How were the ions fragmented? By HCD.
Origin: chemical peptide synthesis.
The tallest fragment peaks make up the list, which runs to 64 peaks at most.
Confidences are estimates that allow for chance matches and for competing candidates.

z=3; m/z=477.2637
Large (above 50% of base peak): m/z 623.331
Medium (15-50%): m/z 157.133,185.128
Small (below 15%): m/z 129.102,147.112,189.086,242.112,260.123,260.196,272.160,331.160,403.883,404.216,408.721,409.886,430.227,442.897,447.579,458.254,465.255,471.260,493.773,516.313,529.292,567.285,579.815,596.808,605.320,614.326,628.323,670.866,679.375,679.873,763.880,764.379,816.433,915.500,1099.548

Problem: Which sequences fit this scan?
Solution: ALSTAAVHYQQIK, confident

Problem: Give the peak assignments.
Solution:
129.102 → y1-H2O
147.112 → y1
157.133 → a2
185.128 → b2
189.086 → internal-ST
242.112 → internal-STA-H2O
260.123 → internal-STA
260.196 → y2
272.160 → b3
331.160 → internal-STAA
408.721 → y6^2
458.254 → y7^2
471.260 → precursor-H2O^3
493.773 → y8^2
516.313 → y4
529.292 → y9^2
579.815 → y10^2
614.326 → y11-H2O^2
623.331 → y11^2
670.866 → y12-H2O^2
679.375 → y5
679.873 → y12^2
816.433 → y6
915.500 → y7

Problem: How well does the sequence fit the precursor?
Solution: The m/z should be 477.2648 in theory, so the error is -2.3 ppm.

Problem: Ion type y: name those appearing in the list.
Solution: y1, y2, y4, y5, y6, y7, y8, y9, y10, y11 and y12.

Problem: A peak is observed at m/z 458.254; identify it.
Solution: That peak, m/z 458.254, is y7^2: the last 7 residues (VHYQQIK), charge 2+.